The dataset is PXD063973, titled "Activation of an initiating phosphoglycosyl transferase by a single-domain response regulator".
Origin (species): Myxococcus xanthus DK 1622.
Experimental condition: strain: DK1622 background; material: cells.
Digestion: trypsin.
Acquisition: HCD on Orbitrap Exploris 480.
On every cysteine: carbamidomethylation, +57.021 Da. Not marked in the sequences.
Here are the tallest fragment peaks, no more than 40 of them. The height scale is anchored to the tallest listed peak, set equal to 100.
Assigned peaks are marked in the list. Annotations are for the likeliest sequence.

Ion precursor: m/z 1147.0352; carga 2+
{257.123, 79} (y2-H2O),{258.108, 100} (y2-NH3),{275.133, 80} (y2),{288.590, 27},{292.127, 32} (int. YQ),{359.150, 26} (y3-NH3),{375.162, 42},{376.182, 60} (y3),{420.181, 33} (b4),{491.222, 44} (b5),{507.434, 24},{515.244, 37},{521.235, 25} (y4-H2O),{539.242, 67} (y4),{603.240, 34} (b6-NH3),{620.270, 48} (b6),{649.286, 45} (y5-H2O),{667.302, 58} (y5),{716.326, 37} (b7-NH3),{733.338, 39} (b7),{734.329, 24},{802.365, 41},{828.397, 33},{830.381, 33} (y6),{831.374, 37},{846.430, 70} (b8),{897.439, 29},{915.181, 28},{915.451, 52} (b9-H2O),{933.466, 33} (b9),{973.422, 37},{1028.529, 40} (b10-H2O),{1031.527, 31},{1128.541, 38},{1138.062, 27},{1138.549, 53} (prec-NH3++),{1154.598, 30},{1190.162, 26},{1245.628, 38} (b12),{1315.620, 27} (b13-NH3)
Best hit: AFSNAELLSLQASMYQYTQQ
Estimated probability: 0.90
Close rivals: none
Mods: none
Molecular formula: C101H153N25O34S
Monoisotopic mass: 2292.0732 Da
Bonds covered: 12 of 19
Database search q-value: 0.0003
From protein: Type III secretion apparatus protein, YscI/HrpB family (MXAN_2438, Q1D9L5)
Location: 96-115
Species: Myxococcus xanthus
Measured neutral mass: 2292.056 Da